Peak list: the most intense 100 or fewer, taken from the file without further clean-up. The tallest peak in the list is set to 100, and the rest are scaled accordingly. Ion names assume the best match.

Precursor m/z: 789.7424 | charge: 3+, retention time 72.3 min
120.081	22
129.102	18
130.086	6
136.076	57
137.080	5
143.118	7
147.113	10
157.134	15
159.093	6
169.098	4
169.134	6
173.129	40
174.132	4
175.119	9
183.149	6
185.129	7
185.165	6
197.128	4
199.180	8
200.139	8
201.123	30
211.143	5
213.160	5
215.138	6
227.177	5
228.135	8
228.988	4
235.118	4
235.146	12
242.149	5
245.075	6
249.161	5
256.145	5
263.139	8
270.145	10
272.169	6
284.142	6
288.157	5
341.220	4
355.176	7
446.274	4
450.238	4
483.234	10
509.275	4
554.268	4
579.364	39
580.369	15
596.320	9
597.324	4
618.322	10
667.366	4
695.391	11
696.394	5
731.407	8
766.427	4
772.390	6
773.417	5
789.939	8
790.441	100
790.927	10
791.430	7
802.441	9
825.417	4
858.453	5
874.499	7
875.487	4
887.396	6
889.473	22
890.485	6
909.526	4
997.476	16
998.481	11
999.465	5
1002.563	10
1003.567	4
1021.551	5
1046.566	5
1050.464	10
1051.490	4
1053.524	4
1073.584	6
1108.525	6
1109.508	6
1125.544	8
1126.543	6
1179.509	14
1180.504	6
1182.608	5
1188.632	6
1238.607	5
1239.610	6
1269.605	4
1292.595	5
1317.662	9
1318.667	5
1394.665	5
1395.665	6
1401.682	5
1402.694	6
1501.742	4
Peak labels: none made
Best match: not identified

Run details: Sample conditions: organism: Metallosphaera javensis; material: whole cells; treatment: none (host monoculture). Protein digestion was performed with trypsin. The fragmentation method was HCD, and the measurements were made on Orbitrap Exploris 480.